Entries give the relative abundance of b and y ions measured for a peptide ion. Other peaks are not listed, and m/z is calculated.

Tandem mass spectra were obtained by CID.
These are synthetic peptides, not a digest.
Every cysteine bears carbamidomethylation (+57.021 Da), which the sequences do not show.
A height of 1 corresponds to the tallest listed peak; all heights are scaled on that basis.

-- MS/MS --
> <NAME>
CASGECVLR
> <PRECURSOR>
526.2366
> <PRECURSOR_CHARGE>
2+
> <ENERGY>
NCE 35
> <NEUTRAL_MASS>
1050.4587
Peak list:
'175.119': 0.07 y1
'232.075': 0.27 b2
'274.155': 0.03 y4^2
'288.203': 0.12 y2
'319.107': 0.16 b3
'376.129': 0.02 b4
'387.271': 0.07 y3
'410.703': 0.06 y7^2
'446.221': 0.01 y8^2
'505.171': 0.11 b5
'547.302': 0.24 y4
'665.202': 0.02 b6
'676.345': 0.10 y5
'733.366': 0.34 y6
'764.270': 0.04 b7
'820.398': 1.00 y7
'877.354': 0.07 b8
'891.435': 0.03 y8

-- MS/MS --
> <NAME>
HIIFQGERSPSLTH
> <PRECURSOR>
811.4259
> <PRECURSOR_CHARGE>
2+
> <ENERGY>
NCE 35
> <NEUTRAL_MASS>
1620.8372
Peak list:
'251.150': 0.19 b2
'257.124': 0.12 y2
'364.234': 0.15 b3
'370.208': 0.05 y3
'399.217': 0.03 y7^2
'457.241': 0.04 y4
'491.267': 0.02 b8^2
'492.249': 0.02 y9^2
'511.303': 0.10 b4
'534.783': 0.02 b9^2
'554.293': 0.32 y5
'556.278': 0.03 y10^2
'583.309': 0.02 b10^2
'626.825': 0.14 b11^2
'629.812': 0.02 y11^2
'639.361': 0.18 b5
'641.325': 0.18 y6
'683.367': 0.36 b12^2
'686.354': 0.58 y12^2
'696.383': 0.10 b6
'733.891': 0.75 b13^2
'742.896': 0.54 y13^2
'797.426': 0.25 y7
'825.425': 0.14 b7
'926.469': 0.09 y8
'981.526': 0.34 b8
'983.490': 0.54 y9
'1068.558': 0.42 b9
'1111.549': 0.30 y10
'1165.611': 0.02 b10
'1252.643': 0.07 b11
'1258.617': 0.64 y11
'1365.727': 0.52 b12
'1371.702': 1.00 y12
'1466.775': 0.73 b13
'1484.786': 0.05 y13

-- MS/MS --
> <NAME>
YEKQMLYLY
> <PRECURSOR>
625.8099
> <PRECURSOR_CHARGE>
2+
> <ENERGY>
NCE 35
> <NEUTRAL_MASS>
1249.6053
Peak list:
'182.081': 0.08 y1
'293.113': 0.07 b2
'295.165': 0.26 y2
'397.199': 0.08 b6^2
'421.208': 0.06 b3
'458.229': 0.18 y3
'478.731': 0.19 b7^2
'479.757': 0.07 y7^2
'535.273': 1.00 b8^2
'544.278': 0.12 y8^2
'549.267': 0.11 b4
'571.313': 0.10 y4
'680.307': 0.08 b5
'702.353': 0.03 y5
'793.391': 0.29 b6
'830.412': 0.04 y6
'956.455': 0.40 b7
'958.507': 0.28 y7
'1069.539': 0.25 b8
'1087.549': 0.03 y8

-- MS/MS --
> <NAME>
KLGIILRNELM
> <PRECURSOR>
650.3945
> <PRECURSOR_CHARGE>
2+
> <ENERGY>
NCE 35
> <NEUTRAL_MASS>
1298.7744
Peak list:
'242.186': 0.05 b2
'263.142': 0.03 y2
'299.208': 0.01 b3
'397.784': 0.02 b7^2
'412.292': 0.09 b4
'454.806': 0.01 b8^2
'519.327': 0.38 b9^2
'525.376': 0.10 b5
'575.869': 1.00 b10^2
'586.347': 0.02 y10^2
'638.460': 0.07 b6
'662.329': 0.15 y5
'775.413': 0.31 y6
'794.561': 0.06 b7
'888.497': 0.51 y7
'908.604': 0.02 b8
'1001.581': 0.06 y8
'1037.647': 0.08 b9
'1058.603': 0.64 y9
'1150.731': 0.04 b10
'1171.687': 0.38 y10

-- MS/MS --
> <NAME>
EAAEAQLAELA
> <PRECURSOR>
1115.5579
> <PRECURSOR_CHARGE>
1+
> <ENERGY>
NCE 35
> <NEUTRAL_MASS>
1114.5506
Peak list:
'600.262': 0.03 b6
'713.346': 0.12 b7
'715.398': 0.01 y7
'784.384': 0.14 b8
'913.426': 0.46 b9
'915.478': 0.03 y9
'1026.510': 1.00 b10

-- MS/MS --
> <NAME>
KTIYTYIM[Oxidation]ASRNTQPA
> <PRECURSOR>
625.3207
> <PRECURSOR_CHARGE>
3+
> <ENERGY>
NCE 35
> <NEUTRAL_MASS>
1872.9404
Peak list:
'187.108': 0.04 y2
'780.398': 0.03 b13^2
'844.427': 1.00 y8

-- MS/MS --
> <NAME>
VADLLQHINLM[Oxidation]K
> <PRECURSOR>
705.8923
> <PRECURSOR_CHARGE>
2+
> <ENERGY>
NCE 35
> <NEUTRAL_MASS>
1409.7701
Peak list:
'286.140': 0.40 b3
'294.148': 0.20 y2
'386.213': 0.10 y6^2
'389.216': 0.10 b7^2
'399.224': 0.25 b4
'407.232': 0.40 y3
'450.242': 0.05 y7^2
'502.780': 0.25 b9^2
'506.784': 0.10 y8^2
'512.308': 0.30 b5
'521.275': 0.85 y4
'559.322': 0.45 b10^2
'563.326': 0.95 y9^2
'620.840': 0.45 y10^2
'632.840': 0.40 b11^2
'634.359': 0.60 y5
'640.366': 0.40 b6
'656.358': 0.35 y11^2
'771.418': 1.00 y6
'777.425': 0.50 b7
'890.509': 0.70 b8
'899.477': 0.65 y7
'1004.552': 0.55 b9
'1012.561': 0.55 y8
'1117.636': 0.40 b10
'1125.645': 0.05 y9
'1240.672': 0.10 y10
'1264.672': 0.35 b11

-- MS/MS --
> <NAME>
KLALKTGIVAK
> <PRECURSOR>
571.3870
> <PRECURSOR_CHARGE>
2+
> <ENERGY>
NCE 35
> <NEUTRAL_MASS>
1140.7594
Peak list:
'218.150': 0.08 y2
'242.186': 0.05 b2
'244.166': 0.02 y5^2
'313.223': 0.05 b3
'317.218': 0.07 y3
'328.229': 0.02 b6^2
'358.737': 0.01 y7^2
'415.279': 0.03 y8^2
'426.307': 0.15 b4
'430.302': 0.01 y4
'450.797': 0.24 y9^2
'462.816': 0.02 b9^2
'487.324': 0.07 y5
'498.334': 0.13 b10^2
'507.340': 1.00 y10^2
'554.402': 0.23 b5
'588.372': 0.25 y6
'655.450': 0.03 b6
'712.472': 0.01 b7
'716.466': 0.30 y7
'825.556': 0.08 b8
'829.551': 0.16 y8
'900.588': 0.45 y9
'924.624': 0.16 b9
'995.661': 0.23 b10
'1013.672': 0.20 y10

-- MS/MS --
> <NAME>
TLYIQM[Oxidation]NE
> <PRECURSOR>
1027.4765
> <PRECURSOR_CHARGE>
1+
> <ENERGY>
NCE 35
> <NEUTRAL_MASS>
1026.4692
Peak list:
'378.202': 0.12 b3
'409.139': 0.25 y3
'491.286': 0.10 b4
'537.197': 0.63 y4
'619.345': 0.24 b5
'650.281': 0.46 y5
'766.380': 0.43 b6
'813.345': 1.00 y6
'880.423': 0.40 b7
'926.429': 0.01 y7

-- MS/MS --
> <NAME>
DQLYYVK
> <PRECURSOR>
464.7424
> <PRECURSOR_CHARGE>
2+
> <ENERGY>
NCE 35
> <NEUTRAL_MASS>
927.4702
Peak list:
'147.113': 0.04 y1
'244.093': 0.60 b2
'246.181': 0.04 y2
'357.177': 0.19 b3
'407.229': 0.04 y6^2
'409.245': 0.17 y3
'520.240': 0.07 b4
'572.308': 0.47 y4
'683.304': 0.06 b5
'685.392': 1.00 y5
'782.372': 0.09 b6

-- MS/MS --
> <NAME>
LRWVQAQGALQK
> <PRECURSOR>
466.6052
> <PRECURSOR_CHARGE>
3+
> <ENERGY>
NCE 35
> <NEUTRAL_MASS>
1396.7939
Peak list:
'147.113': 0.03 y1
'228.640': 0.01 b3^2
'258.661': 0.05 y5^2
'270.192': 0.03 b2
'275.171': 0.03 y2
'278.174': 0.03 b4^2
'322.690': 0.14 y6^2
'342.203': 0.72 b5^2
'358.208': 0.21 y7^2
'377.722': 0.50 b6^2
'388.255': 0.09 y3
'422.238': 0.12 y8^2
'441.751': 1.00 b7^2
'456.272': 0.04 b3
'459.293': 0.08 y4
'505.780': 0.08 b9^2
'516.314': 0.97 y5
'555.340': 0.23 b4
'562.322': 0.07 b10^2
'564.812': 0.04 y10^2
'626.352': 0.24 b11^2
'642.862': 0.08 y11^2
'644.373': 0.38 y6
'683.399': 0.23 b5
'715.410': 0.45 y7
'754.436': 0.11 b6
'843.468': 0.03 y8
'882.494': 0.01 b7

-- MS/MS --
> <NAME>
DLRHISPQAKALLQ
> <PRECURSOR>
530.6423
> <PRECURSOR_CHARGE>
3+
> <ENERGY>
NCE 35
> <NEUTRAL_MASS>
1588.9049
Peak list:
'260.160': 0.03 y2
'318.185': 0.03 b5^2
'361.701': 0.20 b6^2
'385.219': 0.02 b3
'410.227': 0.02 b7^2
'434.766': 1.00 y8^2
'444.282': 0.01 y4
'474.257': 0.06 b8^2
'478.282': 0.05 y9^2
'509.775': 0.04 b9^2
'522.278': 0.05 b4
'572.377': 0.02 y5
'573.823': 0.01 b10^2
'609.341': 0.03 b11^2
'635.362': 0.09 b5
'643.414': 0.08 y6
'665.883': 0.06 b12^2
'681.404': 0.02 y12^2
'722.394': 0.92 b6
'771.472': 0.02 y7
'868.525': 0.10 y8
'955.557': 0.02 y9

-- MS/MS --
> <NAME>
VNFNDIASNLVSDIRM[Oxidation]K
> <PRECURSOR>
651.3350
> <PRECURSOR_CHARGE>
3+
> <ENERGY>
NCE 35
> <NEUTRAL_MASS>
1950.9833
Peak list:
'214.119': 0.05 b2
'361.187': 0.03 b3
'475.230': 0.01 b4
'546.298': 0.01 y9^2
'590.257': 0.10 b5
'625.332': 0.33 y11^2
'681.874': 0.09 y12^2
'739.388': 0.22 y13^2
'765.392': 0.01 y6
'796.409': 0.34 y14^2
'861.410': 0.03 b8
'869.943': 1.00 y15^2
'926.965': 0.17 y16^2